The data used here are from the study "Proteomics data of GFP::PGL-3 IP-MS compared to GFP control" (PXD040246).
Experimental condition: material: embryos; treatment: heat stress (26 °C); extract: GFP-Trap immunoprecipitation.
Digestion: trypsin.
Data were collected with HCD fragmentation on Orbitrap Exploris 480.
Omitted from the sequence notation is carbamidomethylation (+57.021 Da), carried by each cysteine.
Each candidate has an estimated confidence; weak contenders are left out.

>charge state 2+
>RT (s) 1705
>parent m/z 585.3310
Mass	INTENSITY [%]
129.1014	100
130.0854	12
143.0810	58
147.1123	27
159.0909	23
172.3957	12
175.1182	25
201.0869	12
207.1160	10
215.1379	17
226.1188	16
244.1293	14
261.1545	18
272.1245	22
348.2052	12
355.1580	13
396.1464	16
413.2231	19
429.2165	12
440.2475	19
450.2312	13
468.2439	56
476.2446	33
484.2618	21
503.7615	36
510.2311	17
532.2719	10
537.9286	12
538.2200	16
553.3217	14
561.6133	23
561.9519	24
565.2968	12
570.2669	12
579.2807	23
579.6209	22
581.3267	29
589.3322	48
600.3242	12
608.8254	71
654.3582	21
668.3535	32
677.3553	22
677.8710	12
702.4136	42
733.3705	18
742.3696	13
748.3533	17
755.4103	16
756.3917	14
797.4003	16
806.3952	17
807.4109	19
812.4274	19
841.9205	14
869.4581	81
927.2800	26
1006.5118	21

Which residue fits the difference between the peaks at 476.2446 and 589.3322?
Delta = 113.0876; match: leucine or isoleucine (L/I) (residue mass 113.0841).

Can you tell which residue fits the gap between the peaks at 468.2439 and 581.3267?
Between the peaks lies a gap of 113.0828, matching leucine or isoleucine (L/I), for which the residue mass is 113.0841.

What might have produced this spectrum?
[Gln->pyro-Glu]-QDKLILSQNK, probability 99%

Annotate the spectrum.
ion	m/z
y1-H2O	129.1014
b4	468.2439
y5	589.3322
y6	702.4136
b9-NH3++	503.7615
y4	476.2446
b5	581.3267
y1	147.1123
b9-NH3	1006.5118
a4	440.2475
y2	261.1545
y2-NH3	244.1293
b3	355.1580
b4-H2O	450.2312
y1-NH3	130.0854

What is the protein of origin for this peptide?
FACT complex subunit spt-16 (spt-16, Q9N5R9), residues 648 to 657.